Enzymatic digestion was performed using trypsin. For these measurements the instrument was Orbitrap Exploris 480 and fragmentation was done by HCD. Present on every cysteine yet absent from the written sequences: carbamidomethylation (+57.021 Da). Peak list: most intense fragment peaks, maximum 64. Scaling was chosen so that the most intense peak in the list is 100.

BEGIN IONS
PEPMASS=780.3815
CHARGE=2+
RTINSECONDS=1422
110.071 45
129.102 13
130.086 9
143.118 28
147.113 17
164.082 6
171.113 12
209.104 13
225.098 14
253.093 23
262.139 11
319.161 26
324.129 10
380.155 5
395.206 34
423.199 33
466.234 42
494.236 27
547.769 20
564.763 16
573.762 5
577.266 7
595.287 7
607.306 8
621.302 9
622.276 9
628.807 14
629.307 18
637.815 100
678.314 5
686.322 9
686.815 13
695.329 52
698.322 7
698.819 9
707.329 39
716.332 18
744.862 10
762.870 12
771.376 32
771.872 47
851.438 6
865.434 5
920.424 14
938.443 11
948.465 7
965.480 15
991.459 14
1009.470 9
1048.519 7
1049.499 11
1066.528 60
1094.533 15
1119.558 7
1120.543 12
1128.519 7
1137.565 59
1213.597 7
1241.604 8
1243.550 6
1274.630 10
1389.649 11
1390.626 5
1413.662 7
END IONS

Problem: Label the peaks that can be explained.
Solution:
mz,ion
110.07,H immonium
129.10,y1-18
130.09,y1-17
143.12,a2
147.11,y1
171.11,b2
209.10,internal-HA
225.10,internal-DH-28
253.09,internal-DH
262.14,y2
319.16,y3
324.13,internal-DHA
395.21,a4
423.20,b4
466.23,y4
494.24,b5
547.77,b10^2
595.29,b6
621.30,b11^2
628.81,y11-18^2
629.31,y11-17^2
637.82,y11^2
678.31,y6-17
686.32,y12-18^2
686.82,y12-17^2
695.33,y6
698.32,b13-18^2
698.82,b13-17^2
707.33,b13^2
744.86,y13^2
771.38,precursor-18^2
771.87,precursor-17^2
851.44,y7
865.43,b8
948.47,b9-18
965.48,y8
1048.52,y9-18
1049.50,y9-17
1066.53,y9
1094.53,b10
1119.56,y10-18
1120.54,y10-17
1137.57,y10
1241.60,b11
1274.63,y11
1389.65,y12
1413.66,b13

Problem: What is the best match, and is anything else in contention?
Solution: AVDHATNRTQFGDK
Match confidence: firm, 99%
Other candidates: none

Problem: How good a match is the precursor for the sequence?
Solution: The calculated m/z is 780.3817, so the error is -0.2 ppm.

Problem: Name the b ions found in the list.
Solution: b2, b4, b5, b6, b8, b10, b11 and b13.